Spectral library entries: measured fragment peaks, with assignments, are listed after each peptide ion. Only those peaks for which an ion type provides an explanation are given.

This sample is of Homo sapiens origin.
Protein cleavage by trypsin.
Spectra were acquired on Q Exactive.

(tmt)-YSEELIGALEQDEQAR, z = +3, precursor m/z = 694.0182
136.075 17 imm(Y)
158.092 10 y1-NH3
175.119 43 y1
217.081 7 SE internal
230.170 20 tag ion
240.097 13 EQ-H2O internal
242.150 7 IGA internal
243.133 10 EL internal
244.093 7 QD internal
246.155 8 y2
258.108 8 EQ internal
373.135 8 EQD internal
374.214 14 y3
393.233 11 b1
480.266 9 b2
503.257 25 y4
581.315 10 a3
609.307 28 b3
618.284 13 y5
710.356 20 a4
738.349 100 b4
746.340 25 y6
823.438 10 a5
851.433 69 b5
857.374 7 y7-H2O
875.382 25 y7
964.516 9 b6
988.468 10 y8
1021.539 16 b7
1092.574 8 b8
1116.526 15 y10
Probability correct: 99%